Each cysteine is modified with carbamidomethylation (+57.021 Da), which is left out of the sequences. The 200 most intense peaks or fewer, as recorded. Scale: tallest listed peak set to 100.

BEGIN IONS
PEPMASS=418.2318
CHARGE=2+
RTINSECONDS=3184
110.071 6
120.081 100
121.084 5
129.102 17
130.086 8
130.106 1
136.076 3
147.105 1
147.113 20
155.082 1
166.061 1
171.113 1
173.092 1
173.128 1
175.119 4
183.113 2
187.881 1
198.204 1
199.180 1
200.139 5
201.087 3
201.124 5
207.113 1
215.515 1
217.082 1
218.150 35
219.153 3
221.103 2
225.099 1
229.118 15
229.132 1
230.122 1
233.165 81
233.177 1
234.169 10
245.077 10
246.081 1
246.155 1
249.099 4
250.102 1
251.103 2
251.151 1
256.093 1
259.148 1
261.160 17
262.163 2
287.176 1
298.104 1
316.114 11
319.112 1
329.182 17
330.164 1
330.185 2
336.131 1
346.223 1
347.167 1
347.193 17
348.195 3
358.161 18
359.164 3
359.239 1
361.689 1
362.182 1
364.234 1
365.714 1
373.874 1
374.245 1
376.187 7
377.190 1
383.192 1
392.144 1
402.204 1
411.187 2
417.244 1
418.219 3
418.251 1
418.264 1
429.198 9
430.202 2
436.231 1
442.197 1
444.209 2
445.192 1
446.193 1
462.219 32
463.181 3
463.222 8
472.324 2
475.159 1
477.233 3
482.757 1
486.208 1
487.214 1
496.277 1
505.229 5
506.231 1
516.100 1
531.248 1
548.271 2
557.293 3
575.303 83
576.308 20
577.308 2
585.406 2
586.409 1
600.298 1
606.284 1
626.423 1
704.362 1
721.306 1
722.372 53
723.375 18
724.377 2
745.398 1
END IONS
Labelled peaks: 147.113 = y1 | 218.150 = y2 | 347.193 = y3 | 462.219 = y4 | 575.303 = y5 | 722.372 = y6 | 361.689 = y6++ | 261.160 = b2 | 374.245 = b3 | 129.102 = y1-H2O | 130.086 = y1-NH3 | 200.139 = y2-H2O | 201.124 = y2-NH3 | 329.182 = y3-H2O | 330.164 = y3-NH3 | 444.209 = y4-H2O | 445.192 = y4-NH3 | 557.293 = y5-H2O | 704.362 = y6-H2O | 600.298 = b5-H2O | 233.165 = a2 | 173.092 = int(EA-CO) | 201.087 = int(EA) | 217.082 = int(DE-CO) | 229.118 = int(LD) | 245.077 = int(DE) | 298.104 = int(DEA-H2O) | 316.114 = int(DEA) | 358.161 = int(LDE) | 376.187 = int(FLD) | 429.198 = int(LDEA) | 505.229 = int(FLDE) | 120.081 = imm. F | 121.084 = imm. F isotope | 130.106 = y1-H2O isotope | 219.153 = y2 isotope | 230.122 = int(LD) isotope | 234.169 = a2 isotope | 246.081 = int(DE) isotope | 262.163 = b2 isotope | 330.185 = y3-H2O isotope | 348.195 = y3 isotope | 359.164 = int(LDE) isotope | 377.190 = int(FLD) isotope | 430.202 = int(LDEA) isotope | 463.222 = y4 isotope | 506.231 = int(FLDE) isotope | 576.308 = y5 isotope | 577.308 = y5 2nd isotope | 723.375 = y6 isotope | 724.377 = y6 2nd isotope
Suggested sequence: LFLDEAK 0.99
Monoisotopic mass: 834.4487 Da
Precursor mass error: +0.4 ppm
Bond coverage: 6 of 6
Protein: Histidinol-phosphatase (GQ588_11445, A0A857DLE1)
Position in protein: 23-29
Protein's organism: Dehalobacter restrictus

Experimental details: The sample was sourced from Dehalobacter restrictus. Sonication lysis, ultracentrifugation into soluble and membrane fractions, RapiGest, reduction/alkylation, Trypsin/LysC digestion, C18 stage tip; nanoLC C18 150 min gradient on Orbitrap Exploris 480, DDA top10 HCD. Protease used: trypsin. Tandem mass spectra were obtained on Orbitrap Exploris 480 by means of HCD fragmentation.